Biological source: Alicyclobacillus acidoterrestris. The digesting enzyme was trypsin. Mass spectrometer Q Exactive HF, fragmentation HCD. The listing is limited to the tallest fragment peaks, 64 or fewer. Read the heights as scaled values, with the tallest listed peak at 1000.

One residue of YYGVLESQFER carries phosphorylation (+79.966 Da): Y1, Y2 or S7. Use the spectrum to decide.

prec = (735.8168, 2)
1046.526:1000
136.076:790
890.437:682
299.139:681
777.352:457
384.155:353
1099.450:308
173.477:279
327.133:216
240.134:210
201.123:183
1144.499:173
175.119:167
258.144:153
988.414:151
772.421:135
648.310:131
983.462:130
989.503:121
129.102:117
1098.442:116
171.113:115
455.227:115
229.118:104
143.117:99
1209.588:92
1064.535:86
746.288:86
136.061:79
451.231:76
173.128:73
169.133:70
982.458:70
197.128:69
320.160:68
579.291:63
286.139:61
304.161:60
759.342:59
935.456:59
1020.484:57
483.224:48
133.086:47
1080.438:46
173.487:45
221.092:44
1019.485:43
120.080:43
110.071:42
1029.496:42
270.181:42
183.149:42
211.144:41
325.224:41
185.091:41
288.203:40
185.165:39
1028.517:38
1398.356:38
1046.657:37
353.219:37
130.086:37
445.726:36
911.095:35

b2 at 327.133, b3 at 384.155 and y9 at 1144.499: consistent with S7, not with Y2. Ion(s) b2 at 327.133, b3 at 384.155 and y9 at 1144.499: match for S7, no match for Y1. S7 carries the modification: YYGVLES(ph)QFER.

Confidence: very strong
Ion assignments: 120.080 (imm. F); 136.076 (imm. Y); 175.119 (y1); 221.092 (int. YG); 270.181 (int. GVL); 299.139 (a2); 304.161 (y2); 320.160 (int. YGV); 327.133 (b2); 384.155 (b3); 445.726 (y7-H3PO4++); 451.231 (y3); 455.227 (a4); 483.224 (b4); 579.291 (y4); 648.310 (y5-H3PO4); 746.288 (y5); 777.352 (y6-H3PO4); 890.437 (y7-H3PO4); 988.414 (y7); 989.503 (y8-H3PO4); 1046.526 (y9-H3PO4); 1144.499 (y9); 1209.588 (y10-H3PO4)